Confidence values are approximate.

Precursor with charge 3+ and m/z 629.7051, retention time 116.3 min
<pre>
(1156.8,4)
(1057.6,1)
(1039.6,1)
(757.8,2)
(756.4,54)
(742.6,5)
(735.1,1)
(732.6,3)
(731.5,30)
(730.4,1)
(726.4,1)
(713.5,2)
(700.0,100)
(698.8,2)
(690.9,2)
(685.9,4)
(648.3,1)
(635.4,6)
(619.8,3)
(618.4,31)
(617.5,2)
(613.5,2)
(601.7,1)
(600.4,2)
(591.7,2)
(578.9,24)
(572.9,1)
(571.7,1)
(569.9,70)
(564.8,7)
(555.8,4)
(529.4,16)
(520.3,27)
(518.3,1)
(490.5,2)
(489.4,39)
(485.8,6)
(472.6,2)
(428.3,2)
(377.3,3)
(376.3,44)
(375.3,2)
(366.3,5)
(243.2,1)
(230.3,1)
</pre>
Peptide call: [+229.1629]-HFVLEDSVLEIK[+229.1629] (secure, 99%)
Backbone bonds with an ion: 8 of 11 | Species: Paratrimastix pyriformis | Precursor neutral mass: 1886.093 Da
Annotated peaks:
<pre>
(1156.8,4) [b8]
(1057.6,1) [b7]
(1039.6,1) [none]
(757.8,2) [none]
(756.4,54) [b11++]
(742.6,5) [none]
(735.1,1) [none]
(732.6,3) [y4 isotope]
(731.5,30) [y4]
(730.4,1) [none]
(726.4,1) [b4]
(713.5,2) [none]
(700.0,100) [b10++]
(698.8,2) [none]
(690.9,2) [none]
(685.9,4) [none]
(648.3,1) [none]
(635.4,6) [b9++]
(619.8,3) [none]
(618.4,31) [y3]
(617.5,2) [none]
(613.5,2) [b3]
(601.7,1) [none]
(600.4,2) [y3-H2O]
(591.7,2) [none]
(578.9,24) [b8++]
(572.9,1) [none]
(571.7,1) [none]
(569.9,70) [b8-H2O++]
(564.8,7) [none]
(555.8,4) [none]
(529.4,16) [b7++]
(520.3,27) [b7-H2O++]
(518.3,1) [none]
(490.5,2) [y2 isotope]
(489.4,39) [y2]
(485.8,6) [b6++]
(472.6,2) [none]
(428.3,2) [none]
(377.3,3) [y1 isotope]
(376.3,44) [y1]
(375.3,2) [none]
(366.3,5) [y4++]
(243.2,1) [none]
(230.3,1) [none]
</pre>

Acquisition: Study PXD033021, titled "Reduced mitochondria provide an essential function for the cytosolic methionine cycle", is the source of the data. Source organism: Paratrimastix pyriformis. Sample conditions: material: cells; tmt channels: differential centrifugation subcellular fractions (LOPIT). Protein cleavage by trypsin. Which instrument and fragmentation? Orbitrap Fusion and CID. Low-resolution MS/MS; allow 0.5 m/z on fragment masses.